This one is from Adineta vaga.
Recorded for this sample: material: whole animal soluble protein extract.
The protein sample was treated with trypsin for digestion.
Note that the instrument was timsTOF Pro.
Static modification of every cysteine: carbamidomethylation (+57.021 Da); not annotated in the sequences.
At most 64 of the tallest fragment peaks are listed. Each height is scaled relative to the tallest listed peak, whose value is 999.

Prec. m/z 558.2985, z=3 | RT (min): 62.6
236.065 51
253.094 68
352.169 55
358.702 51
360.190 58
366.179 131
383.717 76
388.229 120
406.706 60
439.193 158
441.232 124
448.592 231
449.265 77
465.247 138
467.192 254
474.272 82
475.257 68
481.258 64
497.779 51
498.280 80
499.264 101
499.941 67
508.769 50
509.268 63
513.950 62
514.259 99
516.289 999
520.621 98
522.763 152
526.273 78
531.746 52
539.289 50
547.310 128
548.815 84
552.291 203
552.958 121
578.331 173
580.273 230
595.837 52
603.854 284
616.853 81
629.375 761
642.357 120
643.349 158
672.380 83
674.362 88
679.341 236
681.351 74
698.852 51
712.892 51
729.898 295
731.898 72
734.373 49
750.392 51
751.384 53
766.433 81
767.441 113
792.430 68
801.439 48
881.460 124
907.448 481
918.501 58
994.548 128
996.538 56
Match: DVDHLVIDHIQVNR
Assignment confidence: secure, 99%
PTMs: none
Explained intensity: 68%
Peptide ends: one end was not made by the enzyme
Order not fixed by the main ion series: D1-V2, V12-R14
Fragment annotation: int(DH) = 253.094; int(DHL) = 366.179; y6++ = 383.717; y3 = 388.229; a4 = 439.193; y7++ = 441.232; y11+++ = 448.592; int(VDHL) = 465.247; b4 = 467.192; y8++ = 497.779; y4-H2O = 498.280; y4-NH3 = 499.264; y4 = 516.289; b9++ = 522.763; y9++ = 547.310; precursor-H2O+++ = 552.291; b5 = 580.273; y10++ = 603.854; y5 = 629.375; y11++ = 672.380; b6 = 679.341; y12++ = 729.898; y6 = 766.433; b7 = 792.430; y7 = 881.460; b8 = 907.448; y8 = 994.548